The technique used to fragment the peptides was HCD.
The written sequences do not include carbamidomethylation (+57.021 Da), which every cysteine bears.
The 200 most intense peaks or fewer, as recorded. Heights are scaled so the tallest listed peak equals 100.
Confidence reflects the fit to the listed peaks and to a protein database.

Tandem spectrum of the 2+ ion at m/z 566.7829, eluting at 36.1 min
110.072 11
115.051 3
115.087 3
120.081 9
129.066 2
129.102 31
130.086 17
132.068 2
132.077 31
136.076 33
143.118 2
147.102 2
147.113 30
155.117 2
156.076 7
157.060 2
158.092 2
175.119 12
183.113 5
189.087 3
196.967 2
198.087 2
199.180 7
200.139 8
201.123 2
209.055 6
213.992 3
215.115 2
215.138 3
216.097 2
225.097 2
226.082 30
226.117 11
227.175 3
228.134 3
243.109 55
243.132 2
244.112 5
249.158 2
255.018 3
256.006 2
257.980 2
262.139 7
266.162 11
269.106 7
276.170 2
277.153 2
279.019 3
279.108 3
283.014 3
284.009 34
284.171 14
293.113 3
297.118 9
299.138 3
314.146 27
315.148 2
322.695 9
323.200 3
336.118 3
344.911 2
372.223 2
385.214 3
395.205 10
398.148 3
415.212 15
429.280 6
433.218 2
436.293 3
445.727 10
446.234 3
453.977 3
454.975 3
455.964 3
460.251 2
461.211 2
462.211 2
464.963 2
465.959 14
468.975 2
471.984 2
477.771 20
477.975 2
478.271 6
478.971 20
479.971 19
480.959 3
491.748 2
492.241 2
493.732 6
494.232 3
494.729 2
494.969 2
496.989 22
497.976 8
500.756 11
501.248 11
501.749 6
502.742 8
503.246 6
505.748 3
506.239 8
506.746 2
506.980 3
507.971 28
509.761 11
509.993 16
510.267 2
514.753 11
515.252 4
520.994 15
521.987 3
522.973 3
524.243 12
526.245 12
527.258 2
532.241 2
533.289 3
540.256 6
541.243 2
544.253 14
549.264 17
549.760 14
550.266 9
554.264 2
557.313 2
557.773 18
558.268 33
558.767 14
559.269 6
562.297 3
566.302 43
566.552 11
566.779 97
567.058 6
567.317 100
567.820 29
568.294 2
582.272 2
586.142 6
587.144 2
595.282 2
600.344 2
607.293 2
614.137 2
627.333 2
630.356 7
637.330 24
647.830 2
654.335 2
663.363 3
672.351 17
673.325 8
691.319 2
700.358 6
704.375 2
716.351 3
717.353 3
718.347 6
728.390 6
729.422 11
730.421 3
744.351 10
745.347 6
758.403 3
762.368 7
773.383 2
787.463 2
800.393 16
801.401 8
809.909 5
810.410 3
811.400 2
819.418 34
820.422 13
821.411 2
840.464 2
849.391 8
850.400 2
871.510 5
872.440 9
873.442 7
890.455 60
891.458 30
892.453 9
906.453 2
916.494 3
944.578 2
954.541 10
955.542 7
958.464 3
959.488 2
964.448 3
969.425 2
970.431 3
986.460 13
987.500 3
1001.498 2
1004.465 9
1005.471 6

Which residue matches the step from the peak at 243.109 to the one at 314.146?
A difference of 71.037 is observed; it matches alanine (A), residue mass 71.037.

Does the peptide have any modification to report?
No reportable modification.

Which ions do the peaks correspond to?
110.072 imm H, 120.081 imm F, 129.102 y1-H2O, 130.086 y1-NH3, 147.113 y1, 215.115 a2, 225.097 b2-H2O, 226.082 b2-NH3, 243.109 b2, 244.112 b2 isotope, 266.162 y2-H2O, 269.106 int MH, 276.170 int FK, 284.171 y2, 297.118 b3-NH3, 314.146 b3, 315.148 b3 isotope, 398.148 int EMH, 415.212 y3, 433.218 a4, 445.727 y7++, 461.211 b4, 493.732 b8++, 494.232 b8++ isotope, 494.729 b8++ 2nd isotope, 500.756 y8-H2O++, 501.248 y8-NH3++, 501.749 y8-NH3++ isotope, 509.761 y8++, 510.267 y8++ isotope, 526.245 y4-H2O, 544.253 y4, 557.773 precursor-H2O++, 558.268 precursor-NH3++, 558.767 precursor-NH3++ isotope, 559.269 precursor-NH3++ 2nd isotope, 566.779 precursor++, 654.335 y5-H2O, 672.351 y5, 718.347 b6, 819.418 y6, 820.422 y6 isotope, 849.391 b7, 850.400 b7 isotope, 872.440 y7-H2O, 873.442 y7-H2O isotope, 890.455 y7, 891.458 y7 isotope, 969.425 b8-NH3

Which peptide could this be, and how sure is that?
NQAFKEMHK [99%]

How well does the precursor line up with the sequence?
From the calculated m/z, 566.7820, an error of +1.5 ppm follows.

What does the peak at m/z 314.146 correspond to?
m/z 314.146 is assigned as b3, that is, the first 3 residues (NQA), charge 1+.

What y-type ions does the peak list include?
y1, y2, y3, y4, y5, y6, y7 and y8.

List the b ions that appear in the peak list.
b2, b3, b4, b6, b7 and b8.